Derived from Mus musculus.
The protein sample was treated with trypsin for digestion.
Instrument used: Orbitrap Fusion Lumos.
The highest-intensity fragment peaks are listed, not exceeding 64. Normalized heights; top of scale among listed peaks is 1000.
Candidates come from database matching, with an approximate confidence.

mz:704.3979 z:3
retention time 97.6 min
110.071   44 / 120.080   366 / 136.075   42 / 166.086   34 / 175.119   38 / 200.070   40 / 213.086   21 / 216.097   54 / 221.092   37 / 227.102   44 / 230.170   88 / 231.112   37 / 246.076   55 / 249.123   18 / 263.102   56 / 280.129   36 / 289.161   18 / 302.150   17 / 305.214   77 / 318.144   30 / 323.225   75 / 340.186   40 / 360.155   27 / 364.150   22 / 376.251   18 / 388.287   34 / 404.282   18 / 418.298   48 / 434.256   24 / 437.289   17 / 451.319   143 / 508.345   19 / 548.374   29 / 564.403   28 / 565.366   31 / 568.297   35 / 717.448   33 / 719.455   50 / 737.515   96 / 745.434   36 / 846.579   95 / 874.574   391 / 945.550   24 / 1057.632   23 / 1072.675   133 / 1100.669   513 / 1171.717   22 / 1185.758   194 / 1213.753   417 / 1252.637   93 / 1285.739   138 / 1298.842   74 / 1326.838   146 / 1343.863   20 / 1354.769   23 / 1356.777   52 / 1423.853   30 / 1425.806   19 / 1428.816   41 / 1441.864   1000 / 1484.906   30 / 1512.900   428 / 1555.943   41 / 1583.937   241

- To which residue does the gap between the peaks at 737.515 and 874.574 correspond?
  They sit 137.059 apart, and that matches histidine (H) (residue mass 137.059).

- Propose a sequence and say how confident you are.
  [+304.2071]-K[+304.2071]HPELIDAAFTNF
Estimated confidence: high, 99%

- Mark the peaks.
  110.071 H immonium, 120.080 F immonium, 166.086 y1, 216.097 internal-TN, 227.102 internal-PE, 231.112 internal-FT-H2O, 249.123 internal-FT, 263.102 y2-NH3, 280.129 y2, 305.214 whole tag, 340.186 internal-PEL, 364.150 y3-NH3, 568.297 internal-PELID, 737.515 b1, 846.579 a2, 874.574 b2, 1072.675 a4, 1100.669 b4, 1185.758 a5, 1213.753 b5, 1298.842 a6, 1326.838 b6, 1423.853 b7-H2O, 1441.864 b7, 1484.906 a8, 1512.900 b8, 1555.943 a9, 1583.937 b9

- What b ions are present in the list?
  b1, b2, b4, b5, b6, b7, b8 and b9.